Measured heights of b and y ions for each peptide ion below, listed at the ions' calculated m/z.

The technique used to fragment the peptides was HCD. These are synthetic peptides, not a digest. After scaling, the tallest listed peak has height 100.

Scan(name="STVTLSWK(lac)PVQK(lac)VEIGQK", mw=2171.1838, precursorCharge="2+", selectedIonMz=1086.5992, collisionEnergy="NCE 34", msms={147.113: (9, "y1"), 189.087: (8, "b2"), 275.171: (4, "y2"), 288.155: (6, "b3"), 332.193: (23, "y3"), 389.203: (18, "b4"), 445.277: (17, "y4"), 574.320: (22, "y5"), 589.319: (4, "b6"), 673.388: (18, "y6"), 873.504: (12, "y7"), 1001.563: (11, "y8"), 1100.631: (4, "y9"), 1197.684: (100, "y10"), 1397.800: (22, "y11"), 1583.879: (8, "y12"), 1670.911: (8, "y13")})

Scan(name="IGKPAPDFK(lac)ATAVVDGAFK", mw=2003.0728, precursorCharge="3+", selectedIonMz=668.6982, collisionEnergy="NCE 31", msms={147.113: (100, "y1"), 171.113: (26, "b2"), 183.113: (5, "y3²⁺"), 282.679: (1, "b6²⁺"), 294.181: (76, "y2"), 299.208: (22, "b3"), 318.671: (1, "y6²⁺"), 340.192: (1, "b7²⁺"), 365.218: (10, "y3"), 396.261: (3, "b4"), 403.724: (1, "y8²⁺"), 413.727: (7, "b8²⁺"), 422.240: (60, "y4"), 467.298: (33, "b5"), 513.785: (19, "b9²⁺"), 537.267: (44, "y5"), 549.303: (8, "b10²⁺"), 589.824: (3, "y11²⁺"), 599.827: (5, "b11²⁺"), 636.335: (79, "y6"), 663.359: (7, "y12²⁺"), 679.377: (22, "b7"), 735.404: (84, "y7"), 769.398: (16, "y14²⁺"), 804.917: (1, "y15²⁺"), 806.441: (63, "y8"), 826.446: (22, "b8"), 907.488: (85, "y9"), 917.491: (2, "y17²⁺"), 929.491: (13, "b18²⁺"), 946.002: (6, "y18²⁺"), 978.525: (69, "y10"), 1026.562: (13, "b9"), 1097.599: (10, "b10"), 1178.642: (7, "y11"), 1198.647: (7, "b11"), 1269.684: (4, "b12"), 1325.710: (1, "y12"), 1368.752: (1, "b13"), 1440.737: (1, "y13"), 1537.790: (1, "y14")})

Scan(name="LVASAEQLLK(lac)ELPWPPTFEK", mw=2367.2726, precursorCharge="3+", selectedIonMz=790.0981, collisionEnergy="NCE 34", msms={147.113: (4, "y1"), 213.160: (14, "b2"), 276.155: (2, "y2"), 284.197: (4, "b3"), 359.692: (3, "y6²⁺"), 371.229: (2, "b4"), 501.258: (4, "y8²⁺"), 621.324: (8, "y5"), 622.322: (5, "y10²⁺"), 699.367: (5, "b7"), 718.377: (100, "y6"), 812.451: (11, "b8"), 904.456: (6, "y7"), 925.535: (8, "b9"), 1001.509: (35, "y8"), 1114.593: (3, "y9"), 1243.636: (5, "y10")})

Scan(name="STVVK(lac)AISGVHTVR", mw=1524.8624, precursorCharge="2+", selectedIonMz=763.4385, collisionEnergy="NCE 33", msms={175.119: (13, "y1"), 189.087: (8, "b2"), 274.187: (4, "y2"), 288.155: (27, "b3"), 375.235: (8, "y3"), 378.212: (1, "y7²⁺"), 387.224: (14, "b4"), 434.754: (1, "y8²⁺"), 458.261: (2, "b9²⁺"), 512.294: (13, "y4"), 570.330: (10, "y10²⁺"), 587.340: (6, "b5"), 611.362: (3, "y5"), 619.864: (5, "y11²⁺"), 658.377: (7, "b6"), 668.384: (24, "y6"), 669.399: (7, "y12²⁺"), 755.416: (60, "y7"), 771.461: (1, "b7"), 868.500: (50, "y8"), 939.537: (100, "y9"), 1139.653: (69, "y10"), 1151.642: (1, "b11"), 1238.722: (27, "y11"), 1252.690: (1, "b12"), 1337.790: (5, "y12")})

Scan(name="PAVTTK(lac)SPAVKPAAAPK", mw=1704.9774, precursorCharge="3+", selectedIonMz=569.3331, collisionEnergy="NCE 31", msms={147.113: (52, "y1"), 169.097: (100, "b2"), 244.166: (90, "y2"), 268.166: (19, "b3"), 277.668: (2, "y6²⁺"), 315.203: (3, "y3"), 335.692: (1, "b6²⁺"), 341.716: (2, "y7²⁺"), 379.208: (14, "b7²⁺"), 386.240: (5, "y4"), 457.277: (1, "y5"), 463.253: (3, "b9²⁺"), 470.261: (9, "b5"), 475.295: (9, "y10²⁺"), 518.811: (12, "y11²⁺"), 554.330: (31, "y6"), 618.869: (4, "y12²⁺"), 660.880: (11, "b13²⁺"), 669.393: (19, "y13²⁺"), 670.377: (5, "b6"), 682.425: (5, "y7"), 696.398: (1, "b14²⁺"), 719.917: (26, "y14²⁺"), 757.409: (8, "b7"), 769.451: (26, "y15²⁺"), 781.493: (6, "y8"), 804.970: (4, "y16²⁺"), 852.530: (5, "y9"), 854.462: (6, "b8"), 925.499: (10, "b9"), 949.583: (24, "y10"), 1036.615: (11, "y11"), 1152.662: (1, "b11"), 1236.731: (3, "y12"), 1337.779: (1, "y13")})

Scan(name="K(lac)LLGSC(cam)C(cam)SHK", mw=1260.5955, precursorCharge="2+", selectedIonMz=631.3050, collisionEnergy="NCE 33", msms={147.113: (17, "y1"), 284.172: (36, "y2"), 314.207: (100, "b2"), 427.292: (40, "b3")})

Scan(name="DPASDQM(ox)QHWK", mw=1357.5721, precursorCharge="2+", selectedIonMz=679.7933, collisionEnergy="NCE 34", msms={147.113: (24, "y1"), 213.087: (100, "b2"), 284.124: (85, "b3"), 333.192: (59, "y2"), 371.156: (28, "b4"), 437.205: (3, "y6²⁺"), 470.251: (43, "y3"), 486.183: (9, "b5"), 538.235: (15, "y8²⁺"), 573.753: (14, "y9²⁺"), 598.310: (13, "y4"), 606.741: (3, "b10²⁺"), 614.242: (3, "b6"), 622.280: (49, "y10²⁺"), 745.345: (9, "y5"), 761.277: (6, "b7"), 873.404: (20, "y6"), 889.336: (5, "b8"), 988.431: (29, "y7"), 1026.395: (10, "b9"), 1075.463: (76, "y8"), 1146.500: (32, "y9")})

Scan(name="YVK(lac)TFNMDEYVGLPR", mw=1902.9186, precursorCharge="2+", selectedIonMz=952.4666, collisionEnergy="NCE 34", msms={175.119: (45, "y1"), 263.139: (20, "b2"), 272.172: (54, "y2"), 442.277: (44, "y4"), 463.255: (28, "b3"), 541.346: (14, "y5"), 704.409: (31, "y6"), 833.452: (49, "y7"), 865.411: (14, "b14²⁺"), 948.479: (47, "y8"), 1079.519: (31, "y9"), 1193.562: (68, "y10"), 1340.630: (84, "y11"), 1441.678: (100, "y12"), 1641.794: (22, "y13")})

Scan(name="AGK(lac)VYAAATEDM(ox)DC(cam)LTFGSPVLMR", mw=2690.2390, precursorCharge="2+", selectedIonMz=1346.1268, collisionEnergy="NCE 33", msms={175.119: (63, "y1"), 329.182: (100, "b3"), 615.365: (30, "y5"), 759.418: (41, "y7"), 906.487: (26, "y8"), 1007.534: (32, "y9")})

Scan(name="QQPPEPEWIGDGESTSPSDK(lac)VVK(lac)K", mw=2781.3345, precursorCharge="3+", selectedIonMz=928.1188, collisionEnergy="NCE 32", msms={147.113: (50, "y1"), 257.124: (13, "b2"), 347.229: (47, "y2"), 446.297: (100, "y3"), 474.274: (2, "y7²⁺"), 522.800: (17, "y8²⁺"), 545.366: (3, "y4"), 566.316: (11, "y9²⁺"), 580.273: (16, "b5"), 616.840: (7, "y10²⁺"), 724.878: (2, "y12²⁺"), 745.482: (8, "y5"), 806.368: (12, "b7"), 860.509: (2, "y6"), 895.955: (8, "y16²⁺"), 947.541: (10, "y7"), 988.994: (6, "y17²⁺"), 992.447: (10, "b8"), 1044.594: (45, "y8"), 1105.531: (18, "b9"), 1131.626: (42, "y9"), 1218.564: (5, "b22²⁺"), 1232.673: (9, "y10"), 1277.580: (6, "b11"), 1318.622: (13, "b23²⁺"), 1319.705: (13, "y11"), 1327.645: (1, "y23²⁺"), 1448.748: (4, "y12"), 1505.769: (4, "y13"), 1677.818: (3, "y15")})

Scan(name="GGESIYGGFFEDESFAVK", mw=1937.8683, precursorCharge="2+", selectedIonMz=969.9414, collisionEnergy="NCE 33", msms={115.050: (13, "b2"), 147.113: (15, "y1"), 244.093: (33, "b3"), 246.181: (12, "y2"), 317.218: (20, "y3"), 331.125: (47, "b4"), 444.209: (11, "b5"), 464.287: (20, "y4"), 551.319: (33, "y5"), 607.272: (2, "b6"), 664.294: (2, "b7"), 680.361: (28, "y6"), 795.388: (28, "y7"), 924.431: (23, "y8"), 1071.499: (46, "y9"), 1218.568: (18, "y10"), 1275.589: (36, "y11"), 1332.611: (100, "y12"), 1495.674: (93, "y13"), 1608.758: (5, "y14"), 1695.790: (1, "y15")})

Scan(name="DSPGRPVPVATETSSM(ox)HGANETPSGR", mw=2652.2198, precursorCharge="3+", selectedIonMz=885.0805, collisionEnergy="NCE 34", msms={175.119: (10, "y1"), 203.066: (3, "b2"), 232.140: (5, "y2"), 403.711: (3, "b8²⁺"), 416.225: (37, "y4"), 453.246: (3, "b9²⁺"), 488.764: (7, "b10²⁺"), 513.242: (51, "b5"), 517.273: (26, "y5"), 603.809: (5, "b12²⁺"), 630.275: (4, "y12²⁺"), 646.315: (8, "y6"), 654.333: (6, "b13²⁺"), 673.791: (5, "y13²⁺"), 709.363: (22, "b7"), 760.358: (21, "y7"), 831.396: (30, "y8"), 888.417: (100, "y9"), 905.484: (14, "b9"), 911.923: (5, "b18²⁺"), 976.521: (17, "b10"), 1025.476: (44, "y10"), 1071.000: (5, "y21²⁺"), 1077.569: (8, "b11"), 1119.508: (4, "b22²⁺"), 1172.511: (5, "y11"), 1206.611: (16, "b12"), 1259.543: (5, "y12"), 1307.659: (7, "b13"), 1346.575: (4, "y13"), 1394.691: (5, "b14"), 1481.723: (7, "b15"), 1628.758: (7, "b16")})

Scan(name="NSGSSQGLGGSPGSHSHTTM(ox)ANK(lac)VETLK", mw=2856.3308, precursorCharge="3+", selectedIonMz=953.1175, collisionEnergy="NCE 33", msms={147.113: (24, "y1"), 202.082: (81, "b2"), 260.197: (30, "y2"), 346.136: (33, "b4"), 361.245: (39, "y3"), 490.287: (40, "y4"), 589.356: (41, "y5"), 963.473: (100, "y17²⁺"), 1064.010: (74, "y20²⁺"), 1120.552: (37, "y21²⁺"), 1149.063: (59, "y22²⁺")})

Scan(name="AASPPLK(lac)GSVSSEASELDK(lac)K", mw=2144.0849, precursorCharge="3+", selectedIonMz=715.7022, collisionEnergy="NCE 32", msms={143.081: (76, "b2"), 147.113: (51, "y1"), 230.114: (42, "b3"), 327.166: (7, "b4"), 347.229: (90, "y2"), 352.695: (2, "y5²⁺"), 369.213: (11, "b7²⁺"), 396.211: (9, "y6²⁺"), 397.724: (2, "b8²⁺"), 424.219: (8, "b5"), 441.240: (10, "b9²⁺"), 462.256: (43, "y3"), 490.774: (2, "b10²⁺"), 534.290: (1, "b11²⁺"), 537.303: (15, "b6"), 539.767: (1, "y9²⁺"), 575.340: (54, "y4"), 583.283: (6, "y10²⁺"), 642.328: (1, "b13²⁺"), 704.383: (29, "y5"), 737.419: (47, "b7"), 791.415: (100, "y6"), 794.441: (5, "b8"), 804.902: (5, "y14²⁺"), 842.425: (1, "b17²⁺"), 861.444: (1, "y15²⁺"), 862.452: (70, "y7"), 881.473: (12, "b9"), 909.970: (2, "y16²⁺"), 958.497: (44, "y17²⁺"), 980.541: (11, "b10"), 991.494: (20, "y8"), 1037.531: (2, "y19²⁺"), 1067.573: (1, "b11"), 1078.526: (30, "y9"), 1154.605: (2, "b12"), 1165.558: (35, "y10"), 1264.627: (6, "y11"), 1351.659: (1, "y12"), 1408.680: (5, "y13")})